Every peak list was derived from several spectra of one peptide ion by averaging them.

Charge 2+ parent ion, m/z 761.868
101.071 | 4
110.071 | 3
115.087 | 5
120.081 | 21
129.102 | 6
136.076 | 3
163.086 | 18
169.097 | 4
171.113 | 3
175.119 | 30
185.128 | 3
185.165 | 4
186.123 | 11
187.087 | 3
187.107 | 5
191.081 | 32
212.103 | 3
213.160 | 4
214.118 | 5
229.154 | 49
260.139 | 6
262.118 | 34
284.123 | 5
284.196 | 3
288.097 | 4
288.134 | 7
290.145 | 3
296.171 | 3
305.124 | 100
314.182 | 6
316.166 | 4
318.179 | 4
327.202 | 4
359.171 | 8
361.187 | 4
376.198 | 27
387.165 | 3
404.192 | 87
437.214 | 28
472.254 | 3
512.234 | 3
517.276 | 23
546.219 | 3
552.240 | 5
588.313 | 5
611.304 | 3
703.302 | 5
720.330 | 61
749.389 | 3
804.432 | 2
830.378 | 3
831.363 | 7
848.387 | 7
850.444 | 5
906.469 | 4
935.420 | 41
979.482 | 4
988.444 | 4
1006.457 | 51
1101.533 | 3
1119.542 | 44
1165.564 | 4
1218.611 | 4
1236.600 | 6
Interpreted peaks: {"imm(Q)": 101.071, "imm(F)": 120.081, "a_1": 163.086, "PA internal": 169.097, "y_1": 175.119, "LA internal": 185.128, "VL-CO internal": 185.165, "NV-CO internal": 186.123, "b_1": 191.081, "VL internal": 213.160, "NV internal": 214.118, "PAD internal": 284.123, "VLA internal": 284.196, "b_2-NH3": 288.097, "y_2": 290.145, "b_2": 305.124, "NVL internal": 327.202, "a_3": 376.198, "b_3-NH3": 387.165, "b_3": 404.192, "y_3": 437.214, "b_4": 517.276, "PADFD internal": 546.219, "y_4": 552.240, "b_5": 588.313, "y_6-NH3": 703.302, "y_6": 720.330, "y_7-H2O": 830.378, "y_7-NH3": 831.363, "y_7": 848.387, "y_8": 935.420, "y_9-H2O": 988.444, "y_9": 1006.457, "y_10-H2O": 1101.533, "y_10": 1119.542, "y_11": 1218.611}
Call: (+43.01)-FNVLASQPADFDR [near certain]
Modified residues: carbamylation on the N-terminus; Formula: C67H99N19O22; Calculated mass: 1521.7212 Da; Intensity explained: 78%; Backbone bonds with an ion: 11 of 12; Protein match: Ribose import binding protein RbsB (rbsB, P02925); Location: 179-191; Protein's organism: Escherichia coli

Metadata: The sample analysed here came from Escherichia coli. Fragmentation was done with HCD.